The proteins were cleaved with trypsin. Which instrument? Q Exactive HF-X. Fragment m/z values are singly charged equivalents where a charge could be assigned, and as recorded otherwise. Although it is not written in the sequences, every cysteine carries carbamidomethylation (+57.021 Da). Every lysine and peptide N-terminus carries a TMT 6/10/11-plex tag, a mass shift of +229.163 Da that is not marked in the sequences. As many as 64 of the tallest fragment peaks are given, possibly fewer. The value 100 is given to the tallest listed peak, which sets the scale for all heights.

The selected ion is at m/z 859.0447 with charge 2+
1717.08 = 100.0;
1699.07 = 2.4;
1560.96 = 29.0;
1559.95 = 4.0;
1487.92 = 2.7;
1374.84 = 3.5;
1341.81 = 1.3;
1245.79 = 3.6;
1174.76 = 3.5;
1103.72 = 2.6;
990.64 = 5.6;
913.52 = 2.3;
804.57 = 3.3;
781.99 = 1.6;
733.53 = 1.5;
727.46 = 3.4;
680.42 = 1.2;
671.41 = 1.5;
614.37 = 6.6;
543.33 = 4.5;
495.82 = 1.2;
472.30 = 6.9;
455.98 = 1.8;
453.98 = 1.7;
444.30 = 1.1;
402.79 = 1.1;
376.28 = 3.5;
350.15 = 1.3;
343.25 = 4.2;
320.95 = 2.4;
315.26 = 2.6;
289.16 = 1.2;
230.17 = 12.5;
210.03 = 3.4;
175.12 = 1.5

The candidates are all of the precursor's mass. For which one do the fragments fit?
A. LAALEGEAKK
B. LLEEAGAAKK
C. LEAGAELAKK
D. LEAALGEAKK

D. Match counts for b and y ions: 11 for A, 8 for B, 12 for C and 17 for D.

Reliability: near certain
Identified fragments:
mz,ion
230.17,tag ion
315.26,a1
343.25,b1
376.28,y1
444.30,a2
472.30,b2
495.82,y5²⁺
543.33,b3
614.37,b4
671.41,b9²⁺
727.46,b5
733.53,y2
804.57,y3
913.52,b7
990.64,y5
1103.72,y6
1174.76,y7
1245.79,y8
1341.81,b9
1374.84,y9
1717.08,precursor